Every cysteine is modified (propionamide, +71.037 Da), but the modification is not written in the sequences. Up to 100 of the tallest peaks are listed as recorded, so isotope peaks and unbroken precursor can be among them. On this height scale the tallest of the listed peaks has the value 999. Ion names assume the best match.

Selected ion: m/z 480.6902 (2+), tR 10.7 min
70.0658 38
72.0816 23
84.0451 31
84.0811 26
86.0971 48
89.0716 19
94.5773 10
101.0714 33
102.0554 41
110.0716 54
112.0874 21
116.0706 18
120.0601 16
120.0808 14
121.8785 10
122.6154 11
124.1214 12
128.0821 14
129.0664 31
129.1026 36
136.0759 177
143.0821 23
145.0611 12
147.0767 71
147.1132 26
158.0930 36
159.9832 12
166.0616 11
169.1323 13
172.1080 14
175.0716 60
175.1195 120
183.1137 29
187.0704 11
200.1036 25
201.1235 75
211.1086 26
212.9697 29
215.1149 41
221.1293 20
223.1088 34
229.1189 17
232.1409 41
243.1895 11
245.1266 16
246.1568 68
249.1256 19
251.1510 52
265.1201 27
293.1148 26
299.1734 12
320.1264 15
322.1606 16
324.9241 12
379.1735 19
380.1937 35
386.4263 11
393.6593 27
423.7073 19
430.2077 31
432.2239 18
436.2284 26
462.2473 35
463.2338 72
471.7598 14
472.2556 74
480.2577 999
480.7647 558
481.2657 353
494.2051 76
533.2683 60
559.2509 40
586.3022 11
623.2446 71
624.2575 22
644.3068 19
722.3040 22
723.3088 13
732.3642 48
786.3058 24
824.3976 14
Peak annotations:
y1 +R	175.1195
y2 +G	232.1409
y3 +M[Oxidation]	379.1735
y4 +D	494.2051
y5 +E	623.2446
y6 +Y	786.3058
y6++	393.6593
b2 +SS	175.0716
y1-NH3	158.0930
y2-NH3	215.1149
y4-CH4SO	430.2077
y5-CH4SO	559.2509
b3-H2O	320.1264
a2	147.0767
imm E-H2O	84.0451
imm E	102.0554
imm R-NH3	112.0874
imm Y	136.0759
Assignment: SSYEDM[Oxidation]GR
Confidence: 99%
Modifications: oxidation on M6; Calculated monoisotopic mass: 959.3655 Da; Cleavages seen: 6 of 7; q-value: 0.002; Source protein: Aconitate hydratase, mitochondrial (ACO2, P20004); Residues: 388-395; Species: Bos taurus; Peptide ends: one end was not made by the enzyme

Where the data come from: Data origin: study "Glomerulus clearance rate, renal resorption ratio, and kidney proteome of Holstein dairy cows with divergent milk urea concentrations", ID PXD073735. The sample material stems from Bos taurus. Sample details: strain: German Holstein; material: kidney cortex and medulla; medium: total mixed ration, 15% crude protein. The peptides result from digestion with trypsin. The mass spectrometer was Q Exactive HF.